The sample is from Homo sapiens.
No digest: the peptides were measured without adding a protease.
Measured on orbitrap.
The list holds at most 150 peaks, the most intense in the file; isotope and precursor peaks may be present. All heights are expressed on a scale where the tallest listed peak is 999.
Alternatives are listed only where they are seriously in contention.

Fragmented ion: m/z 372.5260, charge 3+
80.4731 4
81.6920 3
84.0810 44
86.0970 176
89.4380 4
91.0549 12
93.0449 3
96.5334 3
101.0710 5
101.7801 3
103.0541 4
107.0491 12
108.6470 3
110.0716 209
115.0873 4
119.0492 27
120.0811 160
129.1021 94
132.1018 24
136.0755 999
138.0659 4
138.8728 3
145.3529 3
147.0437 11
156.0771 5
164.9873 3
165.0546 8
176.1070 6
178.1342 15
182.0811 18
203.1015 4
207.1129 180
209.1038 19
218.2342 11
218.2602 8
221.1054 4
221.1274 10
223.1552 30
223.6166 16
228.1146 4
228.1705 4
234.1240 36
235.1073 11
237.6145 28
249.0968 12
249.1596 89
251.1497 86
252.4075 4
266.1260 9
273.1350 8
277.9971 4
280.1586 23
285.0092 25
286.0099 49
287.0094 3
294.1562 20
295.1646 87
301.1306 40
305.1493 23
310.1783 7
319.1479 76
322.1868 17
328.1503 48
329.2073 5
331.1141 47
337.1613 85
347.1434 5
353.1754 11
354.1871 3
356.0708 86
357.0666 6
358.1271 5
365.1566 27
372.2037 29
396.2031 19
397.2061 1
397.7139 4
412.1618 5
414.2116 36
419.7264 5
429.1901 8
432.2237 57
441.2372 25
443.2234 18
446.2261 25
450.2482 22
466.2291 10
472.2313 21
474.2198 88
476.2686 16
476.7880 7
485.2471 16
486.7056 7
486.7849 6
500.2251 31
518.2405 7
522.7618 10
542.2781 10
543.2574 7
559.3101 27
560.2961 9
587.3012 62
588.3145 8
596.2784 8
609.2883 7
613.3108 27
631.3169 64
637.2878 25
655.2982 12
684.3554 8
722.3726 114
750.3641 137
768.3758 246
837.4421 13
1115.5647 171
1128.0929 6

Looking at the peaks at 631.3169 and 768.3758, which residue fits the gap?
The difference is 137.0589, which corresponds to histidine (H), residue mass 137.0589.

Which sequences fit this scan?
AYLHAQHYI (99%)

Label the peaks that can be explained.
y1 +I at 132.1018 | y2 +Y at 295.1646 | y3 +H at 432.2237 | y5 +AQ at 631.3169 | y6 +H at 768.3758 | y7^2 +L at 441.2372 | y8^2 +Y at 522.7618 | b2 +AY at 235.1073 | b4 +LH at 485.2471 | y3-H2O at 414.2116 | y4-NH3 at 543.2574 | b4-H2O^2 at 234.1240 | a2 at 207.1129 | prec at 1115.5647 | int(HA) at 209.1038 | int(LH-CO) at 223.1552 | int(LH) at 251.1497 | int(QH) at 266.1260 | int(HY-CO) at 273.1350 | int(HY) at 301.1306 | int(LHA) at 322.1868 | int(HAQ) at 337.1613 | int(QHY) at 429.1901 | int(LHAQ) at 450.2482 | int(HAQH) at 474.2198 | int(AQHY) at 500.2251 | immonium L/I at 86.0970 | immonium Q at 101.0710 | immonium H at 110.0716 | immonium Y at 136.0755

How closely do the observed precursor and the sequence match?
Against the calculated m/z of 372.5259, the error is +0.2 ppm.

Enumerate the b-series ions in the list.
b2 and b4.

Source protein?
Non-receptor tyrosine-protein kinase TYK2 (TYK2, P29597), residues 1012 to 1020.